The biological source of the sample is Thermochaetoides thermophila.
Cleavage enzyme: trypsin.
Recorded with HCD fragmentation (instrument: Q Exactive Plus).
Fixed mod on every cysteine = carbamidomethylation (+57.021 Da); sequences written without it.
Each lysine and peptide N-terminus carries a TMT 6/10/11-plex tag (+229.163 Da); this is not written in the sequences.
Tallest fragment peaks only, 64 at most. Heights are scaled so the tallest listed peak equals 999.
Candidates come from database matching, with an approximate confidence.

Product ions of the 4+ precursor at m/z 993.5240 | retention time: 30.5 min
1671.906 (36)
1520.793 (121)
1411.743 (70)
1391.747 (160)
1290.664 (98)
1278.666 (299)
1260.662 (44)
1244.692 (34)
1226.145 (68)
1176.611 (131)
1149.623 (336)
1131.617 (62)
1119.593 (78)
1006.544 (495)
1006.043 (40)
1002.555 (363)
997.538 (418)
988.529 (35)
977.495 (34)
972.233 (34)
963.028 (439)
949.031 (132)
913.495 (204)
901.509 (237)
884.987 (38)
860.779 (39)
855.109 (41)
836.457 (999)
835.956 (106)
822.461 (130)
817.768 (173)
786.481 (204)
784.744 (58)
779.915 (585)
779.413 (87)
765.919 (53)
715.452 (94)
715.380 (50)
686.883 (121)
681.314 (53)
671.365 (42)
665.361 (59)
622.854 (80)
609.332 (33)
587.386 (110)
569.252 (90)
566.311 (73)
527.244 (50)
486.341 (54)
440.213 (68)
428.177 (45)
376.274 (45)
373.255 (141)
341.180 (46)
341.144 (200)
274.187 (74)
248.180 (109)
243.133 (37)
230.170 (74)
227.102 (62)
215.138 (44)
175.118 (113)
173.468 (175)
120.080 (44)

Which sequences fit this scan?
1) DKEYHLQGELPGVSPENVEIEFTDAQTIVVR, probability 0.99

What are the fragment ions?
y1 +R 175.118
y2 +V 274.187
y3 +V 373.255
y4 +I 486.341
y5 +T 587.386
y7 +AQ 786.481
y8 +D 901.509
y9 +T 1002.555
y10 +F 1149.623
y11 +E 1278.666
y12 +I 1391.747
y13 +E 1520.793
b5 1131.617
b5++ 566.311
b6 +L 1244.692
b6++ 622.854
b7++ +Q 686.883
b9++ +GE 779.915
b10 +L 1671.906
b10++ 836.457
b11++ +P 884.987
b12++ +G 913.495
b12+++ 609.332
b13++ +V 963.028
b14++ +S 1006.544
b14+++ 671.365
b16++ +PE 1119.593
b17++ +N 1176.611
b17+++ 784.744
b18++ +V 1226.145
b18+++ 817.768
b19++ +E 1290.664
b19+++ 860.779
b21++ +IE 1411.743
y11-H2O 1260.662
b14-H2O++ 997.538
TI internal 215.138
PE internal 227.102
EL internal 243.133
PEN internal 341.144
PGVS internal 341.180
SPEN internal 428.177
PENV internal 440.213
PENVE internal 569.252
immonium F 120.080
intact tag 230.170